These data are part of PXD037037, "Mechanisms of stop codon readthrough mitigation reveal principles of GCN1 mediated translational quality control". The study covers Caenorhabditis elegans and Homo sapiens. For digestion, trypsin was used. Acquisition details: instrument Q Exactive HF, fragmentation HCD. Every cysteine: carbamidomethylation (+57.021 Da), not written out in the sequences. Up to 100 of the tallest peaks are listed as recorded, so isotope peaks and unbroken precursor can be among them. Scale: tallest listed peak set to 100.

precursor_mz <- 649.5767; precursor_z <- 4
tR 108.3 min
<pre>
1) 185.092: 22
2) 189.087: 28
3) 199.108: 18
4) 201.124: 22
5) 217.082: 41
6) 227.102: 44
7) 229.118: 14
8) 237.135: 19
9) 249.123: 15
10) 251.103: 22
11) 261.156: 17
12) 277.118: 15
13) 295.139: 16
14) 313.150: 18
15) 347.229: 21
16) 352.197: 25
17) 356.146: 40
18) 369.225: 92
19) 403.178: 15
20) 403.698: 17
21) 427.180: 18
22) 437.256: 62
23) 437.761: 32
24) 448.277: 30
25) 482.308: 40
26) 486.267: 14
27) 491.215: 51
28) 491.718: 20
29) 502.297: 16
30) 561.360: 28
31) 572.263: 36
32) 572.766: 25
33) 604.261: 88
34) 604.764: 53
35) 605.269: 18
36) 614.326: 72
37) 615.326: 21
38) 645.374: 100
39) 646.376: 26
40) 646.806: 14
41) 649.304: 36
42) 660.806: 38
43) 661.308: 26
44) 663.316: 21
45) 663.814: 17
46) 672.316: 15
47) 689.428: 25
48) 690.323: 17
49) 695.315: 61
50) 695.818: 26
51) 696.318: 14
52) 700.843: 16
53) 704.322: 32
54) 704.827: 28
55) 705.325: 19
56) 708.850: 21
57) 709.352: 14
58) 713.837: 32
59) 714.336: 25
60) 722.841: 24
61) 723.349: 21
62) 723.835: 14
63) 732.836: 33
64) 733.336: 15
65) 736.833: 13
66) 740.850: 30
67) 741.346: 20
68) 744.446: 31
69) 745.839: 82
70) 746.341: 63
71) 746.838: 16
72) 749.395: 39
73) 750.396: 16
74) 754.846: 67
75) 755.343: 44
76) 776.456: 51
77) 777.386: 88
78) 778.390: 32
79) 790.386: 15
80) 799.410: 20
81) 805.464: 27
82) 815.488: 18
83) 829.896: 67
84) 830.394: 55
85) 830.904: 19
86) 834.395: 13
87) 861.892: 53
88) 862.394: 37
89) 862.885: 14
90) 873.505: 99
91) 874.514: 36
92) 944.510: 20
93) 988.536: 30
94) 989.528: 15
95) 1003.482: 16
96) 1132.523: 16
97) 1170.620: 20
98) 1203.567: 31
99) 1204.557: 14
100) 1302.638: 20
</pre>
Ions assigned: y3 at 347.229, y4 at 448.277, y5 at 561.360, y6 at 689.428, y7 at 776.456, y8 at 873.505, y8^2+ at 437.256, y9 at 988.536, b6 at 834.395, b7^2+ at 491.215, b9^2+ at 604.261, b9^3+ at 403.178, b10^2+ at 660.806, b11^2+ at 704.322, b12^2+ at 754.846, b14^2+ at 861.892, b11-18^2+ at 695.315, b12-18^2+ at 745.839, PSQ-18 internal at 295.139, PSQ internal at 313.150, y8^2+ isotope at 437.761, b7^2+ isotope at 491.718, b9^2+ isotope at 604.764, b9^2+ 2nd isotope at 605.269, b10^2+ isotope at 661.308, b11-18^2+ isotope at 695.818, b11-18^2+ 2nd isotope at 696.318, b11^2+ isotope at 704.827, b11^2+ 2nd isotope at 705.325, b12-18^2+ isotope at 746.341, b12-18^2+ 2nd isotope at 746.838, b12^2+ isotope at 755.343, b14^2+ isotope at 862.394, y8 isotope at 874.514
Putative IDs:
1. ERRDNYM[+15.9949]PEISTVDPSQLTSIK (near certain)
Monoisotopic mass: 2594.2646 Da; Explained intensity: 42%; Protein's organism: Caenorhabditis elegans